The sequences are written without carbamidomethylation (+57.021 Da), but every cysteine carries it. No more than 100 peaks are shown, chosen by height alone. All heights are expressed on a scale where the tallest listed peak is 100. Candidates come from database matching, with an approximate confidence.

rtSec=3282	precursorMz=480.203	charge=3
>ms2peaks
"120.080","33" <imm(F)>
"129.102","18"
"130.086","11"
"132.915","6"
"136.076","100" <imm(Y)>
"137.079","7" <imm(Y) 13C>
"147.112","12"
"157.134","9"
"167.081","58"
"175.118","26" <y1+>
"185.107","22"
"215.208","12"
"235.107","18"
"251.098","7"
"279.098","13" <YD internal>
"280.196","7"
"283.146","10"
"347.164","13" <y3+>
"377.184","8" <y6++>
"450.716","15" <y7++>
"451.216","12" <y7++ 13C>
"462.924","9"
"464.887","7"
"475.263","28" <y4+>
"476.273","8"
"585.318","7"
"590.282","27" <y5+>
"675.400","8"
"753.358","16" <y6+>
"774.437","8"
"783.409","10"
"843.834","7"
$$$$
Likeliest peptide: EMYDFYDKGDR
Confidence: 99%
Formula: C63H87N15O22S; Explained intensity: 54%; Cleavages seen: 6 of 10; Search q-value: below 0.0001; Protein: Histidine--tRNA ligase (hisS, Q04I50); Residues: 64-74; Species: Streptococcus pneumoniae; Stretches of unproven order: E1-D4, G9-D10

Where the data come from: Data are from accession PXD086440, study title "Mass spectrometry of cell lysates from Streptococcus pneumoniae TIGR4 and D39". Species listed for the study: Streptococcus pneumoniae TIGR4 and Streptococcus pneumoniae D39. Sample conditions: strain: TIGR4; genotype: wild type; material: cell lysate; extract: size-exclusion fractions 4-5, >10 kDa, SDS-PAGE band. Proteolysis: trypsin. Which instrument? Q Exactive HF.